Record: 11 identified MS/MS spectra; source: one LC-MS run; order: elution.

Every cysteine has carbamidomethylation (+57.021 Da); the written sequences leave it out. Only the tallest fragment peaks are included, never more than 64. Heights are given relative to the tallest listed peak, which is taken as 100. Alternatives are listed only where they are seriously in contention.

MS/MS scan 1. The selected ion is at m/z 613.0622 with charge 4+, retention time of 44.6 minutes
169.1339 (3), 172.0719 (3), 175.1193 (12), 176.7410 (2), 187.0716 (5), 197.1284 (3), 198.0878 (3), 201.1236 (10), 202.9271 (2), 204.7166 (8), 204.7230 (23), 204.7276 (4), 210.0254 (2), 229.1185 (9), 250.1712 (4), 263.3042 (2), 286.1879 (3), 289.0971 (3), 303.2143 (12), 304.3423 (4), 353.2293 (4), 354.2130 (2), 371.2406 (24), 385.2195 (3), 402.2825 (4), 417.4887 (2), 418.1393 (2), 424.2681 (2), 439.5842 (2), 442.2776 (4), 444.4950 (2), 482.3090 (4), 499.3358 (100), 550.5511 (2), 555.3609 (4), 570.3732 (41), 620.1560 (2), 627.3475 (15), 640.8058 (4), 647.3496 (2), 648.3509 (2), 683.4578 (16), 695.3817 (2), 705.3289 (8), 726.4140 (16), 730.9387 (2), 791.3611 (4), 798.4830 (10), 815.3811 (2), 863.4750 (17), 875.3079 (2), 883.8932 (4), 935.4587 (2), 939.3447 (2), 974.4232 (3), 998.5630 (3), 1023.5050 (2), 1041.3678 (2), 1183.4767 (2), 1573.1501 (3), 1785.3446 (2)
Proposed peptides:
  LRDIEVHCQEEGNADLAPVRK: 99%
Ion assignments:
y2 303.2143
y3 402.2825
y4 499.3358
y4^2 250.1712
y5 570.3732
y6 683.4578
y7 798.4830
b3 385.2195
b5 627.3475
b6 726.4140
b7 863.4750
b8 1023.5050
b10^2 640.8058
b11^2 705.3289
b15^2 883.8932
y2-NH3 286.1879
y4-NH3 482.3090
int PV-CO 169.1339
int GN 172.0719
int EG 187.0716
int PV 197.1284
int DI-CO 201.1236
int DI 229.1185
int CQ 289.0971
int PVR 353.2293
int CQE 418.1393
int APVR 424.2681

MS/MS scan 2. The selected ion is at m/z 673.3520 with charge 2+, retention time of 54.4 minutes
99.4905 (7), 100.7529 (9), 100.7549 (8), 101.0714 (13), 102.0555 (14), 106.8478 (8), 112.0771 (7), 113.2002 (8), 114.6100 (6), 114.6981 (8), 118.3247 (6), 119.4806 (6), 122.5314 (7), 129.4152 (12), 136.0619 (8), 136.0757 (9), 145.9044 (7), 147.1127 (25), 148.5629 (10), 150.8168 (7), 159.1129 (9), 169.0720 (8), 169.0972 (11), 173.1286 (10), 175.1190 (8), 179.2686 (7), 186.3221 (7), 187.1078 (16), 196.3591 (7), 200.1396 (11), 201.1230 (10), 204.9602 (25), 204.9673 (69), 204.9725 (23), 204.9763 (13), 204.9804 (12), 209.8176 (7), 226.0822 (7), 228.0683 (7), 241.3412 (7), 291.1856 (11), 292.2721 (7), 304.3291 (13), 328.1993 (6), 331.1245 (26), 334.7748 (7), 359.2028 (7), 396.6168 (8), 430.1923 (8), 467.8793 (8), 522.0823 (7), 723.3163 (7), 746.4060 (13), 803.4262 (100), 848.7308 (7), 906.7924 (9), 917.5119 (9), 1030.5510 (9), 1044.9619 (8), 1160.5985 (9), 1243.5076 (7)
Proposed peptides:
  VSENIGSGDNLLK: 99%
Ion assignments:
y1 147.1127
y7 746.4060
y8 803.4262
y10 1030.5510
b2 187.1078
b4 430.1923
b2-H2O 169.0972
a2 159.1129
int SEN 331.1245
E immonium 102.0555

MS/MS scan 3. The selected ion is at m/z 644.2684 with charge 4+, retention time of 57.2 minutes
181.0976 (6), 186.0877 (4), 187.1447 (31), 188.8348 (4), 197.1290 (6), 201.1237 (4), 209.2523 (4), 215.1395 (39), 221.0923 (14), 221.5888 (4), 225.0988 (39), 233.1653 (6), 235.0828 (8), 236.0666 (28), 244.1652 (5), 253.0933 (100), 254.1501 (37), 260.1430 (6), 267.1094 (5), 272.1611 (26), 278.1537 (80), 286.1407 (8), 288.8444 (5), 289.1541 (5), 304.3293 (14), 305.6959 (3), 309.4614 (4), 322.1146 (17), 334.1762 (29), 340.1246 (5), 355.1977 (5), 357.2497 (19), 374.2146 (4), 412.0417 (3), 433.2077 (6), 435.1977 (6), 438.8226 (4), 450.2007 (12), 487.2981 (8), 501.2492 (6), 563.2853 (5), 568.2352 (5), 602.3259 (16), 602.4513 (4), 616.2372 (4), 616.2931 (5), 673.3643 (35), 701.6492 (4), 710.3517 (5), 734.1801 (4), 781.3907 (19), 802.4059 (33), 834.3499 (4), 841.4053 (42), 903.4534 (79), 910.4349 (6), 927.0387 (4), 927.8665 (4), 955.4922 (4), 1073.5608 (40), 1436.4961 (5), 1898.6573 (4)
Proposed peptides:
  DHSIDGEHNDEYDHEAFLGDMK: 90%
Ion assignments:
y2 278.1537
y4 450.2007
y5 563.2853
y6 710.3517
y7 781.3907
y8 910.4349
b2 253.0933
b3 340.1246
b5 568.2352
y2-H2O 260.1430
b2-H2O 235.0828
b3-H2O 322.1146
b4-H2O 435.1977
b11-H2O^2 616.2372
a2 225.0988
int IDG 286.1407
int FLGD 433.2077

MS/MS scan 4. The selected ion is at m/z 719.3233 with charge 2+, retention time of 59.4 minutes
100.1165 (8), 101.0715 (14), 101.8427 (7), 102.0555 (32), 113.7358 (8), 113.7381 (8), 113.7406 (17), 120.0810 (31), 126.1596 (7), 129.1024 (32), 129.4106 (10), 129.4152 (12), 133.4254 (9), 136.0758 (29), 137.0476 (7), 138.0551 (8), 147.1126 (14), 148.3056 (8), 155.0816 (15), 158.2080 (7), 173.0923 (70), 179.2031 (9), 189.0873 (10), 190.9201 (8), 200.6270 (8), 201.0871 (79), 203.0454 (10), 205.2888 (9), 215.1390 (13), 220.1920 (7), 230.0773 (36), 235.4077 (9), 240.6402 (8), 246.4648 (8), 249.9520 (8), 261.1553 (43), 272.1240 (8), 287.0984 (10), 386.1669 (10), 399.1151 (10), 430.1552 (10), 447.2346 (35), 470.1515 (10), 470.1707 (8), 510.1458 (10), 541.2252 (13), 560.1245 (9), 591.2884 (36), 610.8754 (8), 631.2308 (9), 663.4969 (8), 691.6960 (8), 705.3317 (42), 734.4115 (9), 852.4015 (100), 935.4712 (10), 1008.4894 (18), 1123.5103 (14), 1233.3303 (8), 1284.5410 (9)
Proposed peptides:
  AENDGVFNGSWGGK: 99%
Ion assignments:
y1 147.1126
y3 261.1553
y4 447.2346
y6 591.2884
y7 705.3317
y8 852.4015
y10 1008.4894
y11 1123.5103
b2 201.0871
b4 430.1552
y1-H2O 129.1024
b5-NH3 470.1515
a2 173.0923
int ND 230.0773
int DGV 272.1240
int NDG 287.0984
int NDGV 386.1669
E immonium 102.0555
F immonium 120.0810

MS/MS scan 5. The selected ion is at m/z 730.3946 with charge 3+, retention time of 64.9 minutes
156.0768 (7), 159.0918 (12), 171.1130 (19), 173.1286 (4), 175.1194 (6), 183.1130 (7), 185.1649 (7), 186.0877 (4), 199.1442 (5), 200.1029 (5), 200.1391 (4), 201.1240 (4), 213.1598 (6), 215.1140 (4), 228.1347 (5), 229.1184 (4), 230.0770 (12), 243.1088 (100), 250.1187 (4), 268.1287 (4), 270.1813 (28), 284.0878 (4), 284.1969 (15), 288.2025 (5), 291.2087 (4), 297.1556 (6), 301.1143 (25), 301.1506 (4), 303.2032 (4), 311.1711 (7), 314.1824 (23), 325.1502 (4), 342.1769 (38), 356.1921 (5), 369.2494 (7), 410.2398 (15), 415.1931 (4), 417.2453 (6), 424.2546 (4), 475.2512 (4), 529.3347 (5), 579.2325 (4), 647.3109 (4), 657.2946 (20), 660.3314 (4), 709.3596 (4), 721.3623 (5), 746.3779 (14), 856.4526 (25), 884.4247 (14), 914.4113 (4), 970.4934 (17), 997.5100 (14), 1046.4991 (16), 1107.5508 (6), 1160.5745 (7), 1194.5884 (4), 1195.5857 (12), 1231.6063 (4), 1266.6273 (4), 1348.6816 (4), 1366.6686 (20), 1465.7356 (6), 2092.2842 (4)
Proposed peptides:
  GGQVIGIVVTASHNPVQDNGVK: 99%
Ion assignments:
y3 303.2032
y4 417.2453
y6 660.3314
y8 856.4526
y9 970.4934
y10 1107.5508
y11 1194.5884
y13 1366.6686
y14 1465.7356
b3 243.1088
b4 342.1769
b4-NH3 325.1502
a3 215.1140
a4 314.1824
int VIG 270.1813
int IGI 284.1969
int NPV 311.1711
int GIVV 369.2494

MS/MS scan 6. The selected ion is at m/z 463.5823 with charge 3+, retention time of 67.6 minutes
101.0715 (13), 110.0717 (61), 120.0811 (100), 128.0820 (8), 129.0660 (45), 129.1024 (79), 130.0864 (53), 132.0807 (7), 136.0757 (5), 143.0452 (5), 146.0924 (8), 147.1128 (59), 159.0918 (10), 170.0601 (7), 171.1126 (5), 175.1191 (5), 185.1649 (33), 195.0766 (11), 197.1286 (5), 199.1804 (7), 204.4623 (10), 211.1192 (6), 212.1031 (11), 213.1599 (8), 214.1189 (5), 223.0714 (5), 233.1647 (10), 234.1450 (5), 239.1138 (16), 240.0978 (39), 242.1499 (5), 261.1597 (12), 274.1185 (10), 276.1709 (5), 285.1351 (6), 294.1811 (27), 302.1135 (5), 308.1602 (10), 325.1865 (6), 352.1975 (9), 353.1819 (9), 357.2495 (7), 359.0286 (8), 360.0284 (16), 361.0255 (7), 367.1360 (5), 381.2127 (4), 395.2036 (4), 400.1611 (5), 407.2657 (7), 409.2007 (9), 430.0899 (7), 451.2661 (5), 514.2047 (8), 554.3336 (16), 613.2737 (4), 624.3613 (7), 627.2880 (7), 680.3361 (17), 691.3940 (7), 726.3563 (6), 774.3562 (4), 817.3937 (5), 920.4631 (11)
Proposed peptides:
  QQLVNDHFLFK: 99%
Ion assignments:
y1 147.1128
y2 294.1811
y3 407.2657
y4 554.3336
y5 691.3940
y7 920.4631
y1-H2O 129.1024
y1-NH3 130.0864
y2-H2O 276.1709
y6-NH3^2 395.2036
b2-H2O 239.1138
b2-NH3 240.0978
b3-H2O 352.1975
b3-NH3 353.1819
b4-H2O 451.2661
b6-H2O 680.3361
b7-H2O 817.3937
b7-H2O^2 409.2007
a1 101.0715
int LV-CO 185.1649
int LV 213.1599
int VN 214.1189
int FL-CO 233.1647
int QL 242.1499
int FL 261.1597
int HF 285.1351
int NDH 367.1360
int DHF 400.1611
int NDHF 514.2047
H immonium 110.0717
F immonium 120.0811

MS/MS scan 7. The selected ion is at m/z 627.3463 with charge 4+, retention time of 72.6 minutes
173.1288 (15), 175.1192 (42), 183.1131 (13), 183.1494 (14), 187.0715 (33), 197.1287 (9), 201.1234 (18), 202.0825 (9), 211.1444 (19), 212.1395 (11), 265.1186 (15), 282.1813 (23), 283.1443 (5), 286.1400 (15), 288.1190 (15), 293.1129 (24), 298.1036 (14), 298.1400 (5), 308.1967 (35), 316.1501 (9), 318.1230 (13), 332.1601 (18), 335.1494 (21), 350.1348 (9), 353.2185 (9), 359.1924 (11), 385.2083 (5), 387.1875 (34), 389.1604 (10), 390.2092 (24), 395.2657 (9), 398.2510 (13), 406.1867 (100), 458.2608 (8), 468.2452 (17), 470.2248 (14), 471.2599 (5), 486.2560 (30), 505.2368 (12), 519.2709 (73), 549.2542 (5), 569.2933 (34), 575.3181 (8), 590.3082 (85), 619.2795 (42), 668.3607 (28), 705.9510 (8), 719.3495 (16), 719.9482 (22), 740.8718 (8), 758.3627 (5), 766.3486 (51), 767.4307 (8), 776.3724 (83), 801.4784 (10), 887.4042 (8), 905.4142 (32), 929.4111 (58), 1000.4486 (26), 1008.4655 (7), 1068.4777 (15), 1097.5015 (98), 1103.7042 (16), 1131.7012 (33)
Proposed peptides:
  QIRPNKPALLPPLYEGEALACR: 99%
Ion assignments:
y1 175.1192
y2 335.1494
y3 406.1867
y4 519.2709
y5 590.3082
y6 719.3495
y7 776.3724
y8 905.4142
y9 1068.4777
b3 398.2510
b10 1131.7012
b13^2 719.9482
b14^2 801.4784
y2-NH3 318.1230
y3-NH3 389.1604
y7-H2O 758.3627
y8-H2O 887.4042
a10 1103.7042
int PAL 282.1813
int LPP 308.1967
int YEG 350.1348
int EALA 385.2083
int PALL 395.2657
int PPLY 471.2599
Likely also present: VTDAVVTVPAYFNDSQR/3 at m/z 627.98, with b2 201.1234, b3 316.1501, b4 387.1875, y3 390.2092, b5 486.2560, y4 505.2368, y5 619.2795, y6 766.3486, y7 929.4111, y8 1000.4486, y9 1097.5015

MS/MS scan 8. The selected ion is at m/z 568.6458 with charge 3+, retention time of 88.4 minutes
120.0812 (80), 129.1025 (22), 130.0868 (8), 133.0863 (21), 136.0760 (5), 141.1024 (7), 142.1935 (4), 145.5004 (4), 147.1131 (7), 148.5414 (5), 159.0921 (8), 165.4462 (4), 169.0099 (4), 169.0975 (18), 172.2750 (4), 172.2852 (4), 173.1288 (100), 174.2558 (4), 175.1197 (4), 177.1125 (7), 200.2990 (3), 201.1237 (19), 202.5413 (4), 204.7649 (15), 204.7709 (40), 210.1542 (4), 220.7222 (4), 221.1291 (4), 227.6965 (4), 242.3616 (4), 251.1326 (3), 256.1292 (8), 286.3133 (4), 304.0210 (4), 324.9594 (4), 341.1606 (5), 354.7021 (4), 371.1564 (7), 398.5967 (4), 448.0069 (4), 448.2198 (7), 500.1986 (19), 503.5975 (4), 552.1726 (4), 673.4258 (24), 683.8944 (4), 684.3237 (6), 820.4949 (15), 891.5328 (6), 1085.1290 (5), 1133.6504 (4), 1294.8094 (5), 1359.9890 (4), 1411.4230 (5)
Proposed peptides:
  TVPASDEIAFTQALLK: 90%
Ion assignments:
y1 147.1131
y6 673.4258
y7 820.4949
y8 891.5328
y10 1133.6504
b2 201.1237
y1-H2O 129.1025
y1-NH3 130.0868
a2 173.1288
int PA-CO 141.1024
int PA 169.0975
int PAS 256.1292
int PASD 371.1564
int AFTQ 448.2198
int PASDE 500.1986
F immonium 120.0812

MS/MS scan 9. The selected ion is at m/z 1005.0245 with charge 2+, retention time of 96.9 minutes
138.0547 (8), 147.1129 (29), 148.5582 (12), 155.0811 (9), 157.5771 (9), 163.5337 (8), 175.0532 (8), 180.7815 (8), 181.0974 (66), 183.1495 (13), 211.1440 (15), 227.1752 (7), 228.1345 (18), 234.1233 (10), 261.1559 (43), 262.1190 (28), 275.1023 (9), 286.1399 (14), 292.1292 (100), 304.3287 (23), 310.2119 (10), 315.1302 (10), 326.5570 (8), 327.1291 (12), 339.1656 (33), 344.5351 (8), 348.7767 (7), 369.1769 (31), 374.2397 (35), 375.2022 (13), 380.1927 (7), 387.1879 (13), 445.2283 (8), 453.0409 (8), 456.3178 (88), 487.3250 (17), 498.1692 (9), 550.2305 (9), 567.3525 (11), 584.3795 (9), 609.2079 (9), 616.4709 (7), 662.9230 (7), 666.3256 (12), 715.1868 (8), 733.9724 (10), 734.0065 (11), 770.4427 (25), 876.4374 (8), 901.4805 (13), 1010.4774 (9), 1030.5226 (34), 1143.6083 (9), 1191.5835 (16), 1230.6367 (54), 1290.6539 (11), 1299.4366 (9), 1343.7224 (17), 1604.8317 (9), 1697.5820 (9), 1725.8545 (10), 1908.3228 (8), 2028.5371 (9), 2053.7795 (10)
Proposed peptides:
  YQLNFLSIEMGEQPLVK: 99%
Ion assignments:
y1 147.1129
y4 456.3178
y5 584.3795
y7 770.4427
y8 901.4805
y9 1030.5226
y10 1143.6083
y11 1230.6367
y12 1343.7224
y14 1604.8317
b2 292.1292
b5 666.3256
y5-NH3 567.3525
b2-NH3 275.1023
int PLV 310.2119
int GEQ 315.1302
int LNF 375.2022

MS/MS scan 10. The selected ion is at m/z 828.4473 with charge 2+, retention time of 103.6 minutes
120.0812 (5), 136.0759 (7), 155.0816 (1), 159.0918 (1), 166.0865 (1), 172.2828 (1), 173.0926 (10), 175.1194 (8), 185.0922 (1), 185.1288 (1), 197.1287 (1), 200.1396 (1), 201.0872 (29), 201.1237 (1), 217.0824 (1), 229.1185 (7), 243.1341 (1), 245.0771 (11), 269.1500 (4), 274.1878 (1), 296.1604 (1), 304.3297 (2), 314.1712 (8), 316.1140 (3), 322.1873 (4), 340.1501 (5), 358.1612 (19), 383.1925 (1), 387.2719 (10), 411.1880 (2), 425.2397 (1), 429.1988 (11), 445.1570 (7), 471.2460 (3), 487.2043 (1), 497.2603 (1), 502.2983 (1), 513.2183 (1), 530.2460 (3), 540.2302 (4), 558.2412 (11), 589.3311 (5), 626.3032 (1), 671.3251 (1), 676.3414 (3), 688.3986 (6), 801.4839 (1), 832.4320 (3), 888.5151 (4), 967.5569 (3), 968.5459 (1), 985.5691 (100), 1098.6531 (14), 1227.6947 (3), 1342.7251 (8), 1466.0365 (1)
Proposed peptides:
  AEIDELPSLVSDLVR: 99%
Ion assignments:
y1 175.1194
y2 274.1878
y3 387.2719
y4 502.2983
y5 589.3311
y6 688.3986
y7 801.4839
y8 888.5151
y9 985.5691
y10 1098.6531
y11 1227.6947
y12 1342.7251
b2 201.0872
b3 314.1712
b4 429.1988
b5 558.2412
b6 671.3251
y9-H2O 967.5569
y9-NH3 968.5459
b3-H2O 296.1604
b4-H2O 411.1880
b5-H2O 540.2302
a2 173.0926
a5 530.2460
int PS 185.0922
int SL 201.1237
int DE-CO 217.0824
int ID 229.1185
int EI 243.1341
int DE 245.0771
int EID-H2O 340.1501
int EID 358.1612
int IDEL 471.2460
int EIDE 487.2043

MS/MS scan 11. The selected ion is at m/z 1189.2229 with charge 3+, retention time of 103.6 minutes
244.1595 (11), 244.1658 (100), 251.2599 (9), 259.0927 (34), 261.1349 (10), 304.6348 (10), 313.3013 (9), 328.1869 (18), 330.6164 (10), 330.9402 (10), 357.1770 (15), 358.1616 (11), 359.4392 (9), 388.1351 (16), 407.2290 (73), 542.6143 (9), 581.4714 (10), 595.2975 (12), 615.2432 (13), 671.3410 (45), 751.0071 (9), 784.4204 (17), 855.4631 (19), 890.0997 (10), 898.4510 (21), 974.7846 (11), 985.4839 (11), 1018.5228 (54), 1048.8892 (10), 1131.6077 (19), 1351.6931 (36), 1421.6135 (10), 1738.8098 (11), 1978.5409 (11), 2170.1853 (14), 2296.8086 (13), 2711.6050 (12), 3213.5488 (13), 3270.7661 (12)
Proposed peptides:
  VEVVDELNSPVECEVEEEEYGIYAITYYPK: 90%
Ion assignments:
y2 244.1658
y3 407.2290
y5 671.3410
y7 855.4631
y8 1018.5228
y9 1131.6077
y11 1351.6931
y14 1738.8098
b3 328.1869
b8 898.4510
b9 985.4839
int EE 259.0927
int ELN 357.1770
int DEL 358.1616
int EEE 388.1351
int PVECE 615.2432

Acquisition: The proteins had been digested by trypsin. Instrument used: Q Exactive.